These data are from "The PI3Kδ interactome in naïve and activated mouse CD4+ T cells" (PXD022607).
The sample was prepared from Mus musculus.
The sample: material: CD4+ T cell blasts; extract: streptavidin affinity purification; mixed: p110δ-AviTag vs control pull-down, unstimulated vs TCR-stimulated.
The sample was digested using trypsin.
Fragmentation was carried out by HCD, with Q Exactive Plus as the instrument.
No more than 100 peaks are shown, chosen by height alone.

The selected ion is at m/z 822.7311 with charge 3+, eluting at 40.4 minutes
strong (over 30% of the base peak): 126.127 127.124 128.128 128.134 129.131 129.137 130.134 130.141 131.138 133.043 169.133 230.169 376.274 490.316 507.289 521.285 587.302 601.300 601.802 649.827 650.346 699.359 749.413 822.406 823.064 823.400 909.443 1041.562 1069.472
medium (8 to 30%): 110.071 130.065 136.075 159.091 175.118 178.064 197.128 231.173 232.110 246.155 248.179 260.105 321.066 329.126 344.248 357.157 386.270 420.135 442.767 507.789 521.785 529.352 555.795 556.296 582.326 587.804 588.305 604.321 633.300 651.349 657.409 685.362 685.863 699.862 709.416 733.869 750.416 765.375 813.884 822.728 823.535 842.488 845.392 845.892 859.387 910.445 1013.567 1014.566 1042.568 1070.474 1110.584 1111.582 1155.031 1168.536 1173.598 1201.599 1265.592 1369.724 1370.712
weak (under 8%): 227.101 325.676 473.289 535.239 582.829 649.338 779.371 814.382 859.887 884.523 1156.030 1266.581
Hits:
* [TMT6plex]-RPVGSWEC[Carbamidomethyl]PVC[Carbamidomethyl]C[Carbamidomethyl]VC[Carbamidomethyl]NK[TMT6plex] [99%]
Theoretical neutral mass: 2465.1842 Da; Matched intensity: 73%; Backbone bonds with an ion: 10 of 15; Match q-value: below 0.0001; Species: Mus musculus; Observed mass: 2465.171 Da; Order not fixed by the main ion series: P2-E7
Annotation: 650.346 (y3), 230.169 (whole tag), 601.300 (b8^2), 128.128 (reporter ion), 126.127 (reporter ion), 128.134 (reporter ion), 127.124 (reporter ion), 376.274 (y1), 129.137 (reporter ion), 130.134 (reporter ion), 131.138 (reporter ion), 129.131 (reporter ion), 1069.472 (y6), 130.141 (reporter ion), 699.359 (b10^2), 521.285 (b7^2), 601.802 (b8^2 iso1), 823.400 (p^3 iso2), 823.064 (p^3 iso1), 490.316 (y2), 169.133 (internal PV-CO), 749.413 (y4), 133.043 (imm. C(cam)), 909.443 (y5), 1041.562 (b7), 649.827 (b9^2), 822.728 (p^3), 1070.474 (y6 iso1), 699.862 (b10^2 iso1), 357.157 (internal C[Carbamidomethyl]PV), 159.091 (imm. W), 521.785 (b7^2 iso1), 651.349 (y3 iso1), 386.270 (b1), 1013.567 (a7), 1265.592 (y8), 420.135 (internal VC[Carbamidomethyl]C[Carbamidomethyl]), 1173.598 (a8), 1042.568 (b7 iso1), 197.128 (internal PV), 750.416 (y4 iso1), 633.300 (y8^2), 232.110 (internal VC[Carbamidomethyl]-CO), 910.445 (y5 iso1), 321.066 (internal C[Carbamidomethyl]C[Carbamidomethyl]), 1201.599 (b8), 231.173 (whole tag iso1), 709.416 (b5-NH3), 1014.566 (a7 iso1), 859.387 (b12^2), 1168.536 (y7), 260.105 (internal VC[Carbamidomethyl]), 535.239 (y6^2), 859.887 (b12^2 iso1), 473.289 (y2-NH3), 325.676 (y3^2), 779.371 (b11^2)